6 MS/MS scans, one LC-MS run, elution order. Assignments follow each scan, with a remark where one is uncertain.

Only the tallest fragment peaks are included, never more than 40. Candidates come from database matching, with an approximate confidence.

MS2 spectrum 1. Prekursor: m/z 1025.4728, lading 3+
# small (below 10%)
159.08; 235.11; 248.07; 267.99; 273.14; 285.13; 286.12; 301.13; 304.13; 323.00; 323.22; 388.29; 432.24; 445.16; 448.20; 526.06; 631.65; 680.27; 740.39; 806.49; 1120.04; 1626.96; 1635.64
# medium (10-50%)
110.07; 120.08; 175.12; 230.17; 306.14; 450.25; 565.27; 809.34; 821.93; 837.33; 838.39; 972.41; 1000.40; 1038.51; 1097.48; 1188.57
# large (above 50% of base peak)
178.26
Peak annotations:
450.25	y3
120.08	imm F
838.39	y6
1097.48	y9
110.07	imm H
175.12	y1
809.34	a7
837.33	b7
306.14	b3
565.27	y4
972.41	a8
1000.40	b8
821.93	y11²⁺
301.13	int. HY
159.08	b2
285.13	int. FH
432.24	y3-H2O
248.07	int. SC(cam)
273.14	int. HY-CO
235.11	int. FS
448.20	int. FHY
445.16	int. C(cam)FH
First choice: SAFSC(cam)FHYSTEDIK(tmtpro)GSDC(cam)IDQFR, 90%
Backbone bonds with an ion: 10 of 22
Organism: Mus musculus
Precursor neutral mass: 3073.397 Da

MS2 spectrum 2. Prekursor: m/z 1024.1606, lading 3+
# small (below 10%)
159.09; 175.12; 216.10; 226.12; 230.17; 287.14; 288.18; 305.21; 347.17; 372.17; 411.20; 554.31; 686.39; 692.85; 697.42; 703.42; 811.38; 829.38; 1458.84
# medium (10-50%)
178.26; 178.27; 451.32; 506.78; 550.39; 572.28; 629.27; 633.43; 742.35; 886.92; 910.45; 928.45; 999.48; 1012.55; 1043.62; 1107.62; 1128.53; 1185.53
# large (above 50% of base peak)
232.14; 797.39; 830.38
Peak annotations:
797.39	y7
830.38	b12²⁺
232.14	y2
506.78	b6²⁺
1128.53	b17-H2O²⁺
1012.55	b6
886.92	b13²⁺
1185.53	y10
572.28	y5
686.39	b3-NH3
692.85	b10²⁺
347.17	y3
159.09	imm W
703.42	b3
175.12	y1
305.21	whole tag
226.12	int. QP
288.18	b2²⁺
First choice: (tmtpro)-NRQPPDSGPMC(cam)DLLWSDPQPQN(deam)GR, 90%
Backbone bonds with an ion: 12 of 23
Organism: Mus musculus
Precursor neutral mass: 3069.460 Da

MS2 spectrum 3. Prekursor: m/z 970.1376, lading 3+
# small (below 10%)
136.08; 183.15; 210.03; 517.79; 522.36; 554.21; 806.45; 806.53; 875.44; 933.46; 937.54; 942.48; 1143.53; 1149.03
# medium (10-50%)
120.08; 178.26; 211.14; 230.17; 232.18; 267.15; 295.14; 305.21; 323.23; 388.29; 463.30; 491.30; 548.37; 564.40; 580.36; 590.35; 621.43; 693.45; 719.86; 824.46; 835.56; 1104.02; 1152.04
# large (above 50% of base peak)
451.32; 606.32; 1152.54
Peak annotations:
606.32	b2
451.32	y1
1152.54	y17²⁺ 13C
305.21	whole tag
1152.04	y17²⁺
580.36	y2
693.45	y3
491.30	b1
463.30	a1
1143.53	y17-NH3²⁺
136.08	imm Y
554.21	int. PPEDD
875.44	y12²⁺
806.53	y4
First choice: (tmtpro)-WDPPEDDGGC(cam)EIQNYILEK(tmtpro) with a sodium ion in place of a proton (+21.982 Da) (unlocalised), 40% or other, 60%
Precursor neutral mass: 2907.391 Da

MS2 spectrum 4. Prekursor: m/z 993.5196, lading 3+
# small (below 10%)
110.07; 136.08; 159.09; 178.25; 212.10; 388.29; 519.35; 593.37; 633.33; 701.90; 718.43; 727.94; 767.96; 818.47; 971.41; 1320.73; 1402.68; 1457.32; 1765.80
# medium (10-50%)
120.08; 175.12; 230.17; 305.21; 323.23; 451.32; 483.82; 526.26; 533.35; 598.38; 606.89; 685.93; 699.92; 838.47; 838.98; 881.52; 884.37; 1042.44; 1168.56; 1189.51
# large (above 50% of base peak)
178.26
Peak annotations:
606.89	b6²⁺
533.35	b5²⁺
526.26	y4
1042.44	y10
838.98	b9²⁺ 13C
305.21	whole tag
483.82	b4²⁺
1189.51	y11
838.47	b9²⁺
884.37	y8
175.12	y1
699.92	b7²⁺
120.08	imm F
971.41	y9
1765.80	y15
159.09	imm W
136.08	imm Y
First choice: (tmtpro)-K(tmtpro)GTAVFWYNLFASGEGDYSTR isolated at M+1, 99%
Backbone bonds with an ion: 11 of 20
Organism: Mus musculus
Precursor neutral mass: 2977.537 Da (M+1 peak)

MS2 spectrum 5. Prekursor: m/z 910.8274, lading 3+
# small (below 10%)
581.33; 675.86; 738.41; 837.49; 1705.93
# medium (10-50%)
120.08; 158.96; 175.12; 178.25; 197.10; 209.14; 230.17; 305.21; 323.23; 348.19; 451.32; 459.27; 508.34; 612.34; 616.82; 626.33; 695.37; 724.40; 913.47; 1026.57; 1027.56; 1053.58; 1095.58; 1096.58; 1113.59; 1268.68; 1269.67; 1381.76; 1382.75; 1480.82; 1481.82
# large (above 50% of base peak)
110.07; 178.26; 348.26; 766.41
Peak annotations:
110.07	imm H
766.41	b4
1269.67	b20-H2O²⁺
913.47	b5
120.08	imm F
1268.68	y11
1113.59	b7
1381.76	y12
1096.58	b7-H2O 13C
1095.58	b7-H2O
305.21	whole tag
626.33	y11-NH3²⁺
175.12	y1
616.82	b8-H2O²⁺
1481.82	y13 13C
695.37	b3
1026.57	b6
1480.82	y13
1053.58	y9
459.27	y4
581.33	b2
738.41	a4
First choice: (tmtpro)-FENAFLSHVISQH(ox)QSLLGNIR, 70% or other, 30%
Precursor neutral mass: 2729.460 Da

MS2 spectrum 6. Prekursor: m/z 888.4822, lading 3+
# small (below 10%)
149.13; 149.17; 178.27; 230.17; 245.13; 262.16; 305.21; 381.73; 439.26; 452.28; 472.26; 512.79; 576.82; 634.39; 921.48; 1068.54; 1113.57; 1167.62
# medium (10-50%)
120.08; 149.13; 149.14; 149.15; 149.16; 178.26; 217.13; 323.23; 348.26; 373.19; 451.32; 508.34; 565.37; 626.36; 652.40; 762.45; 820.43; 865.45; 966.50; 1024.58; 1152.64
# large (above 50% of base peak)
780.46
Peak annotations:
780.46	b4
373.19	int. QPF
1024.58	b6
120.08	imm F
451.32	y1
217.13	int. PF-CO
865.45	y5
762.45	b4-H2O
565.37	b2
1152.64	b7
652.40	b3
820.43	y12²⁺
966.50	y6
508.34	y2
245.13	int. PF
452.28	b1
1113.57	y7
472.26	int. PFQV
305.21	whole tag
634.39	b3-H2O
First choice: (tmtpro)-FLSQPFQVAEVFTGH(ox)M(ox)GK(tmtpro), 75% or other, 25%
Precursor neutral mass: 2662.425 Da

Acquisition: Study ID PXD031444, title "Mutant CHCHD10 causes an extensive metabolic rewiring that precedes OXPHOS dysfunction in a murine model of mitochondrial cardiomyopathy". The origin of the sample is Mus musculus. Sample conditions: material: heart. Digestion protease: trypsin. Instrument used: Orbitrap Fusion Lumos. Fragmentation used: HCD.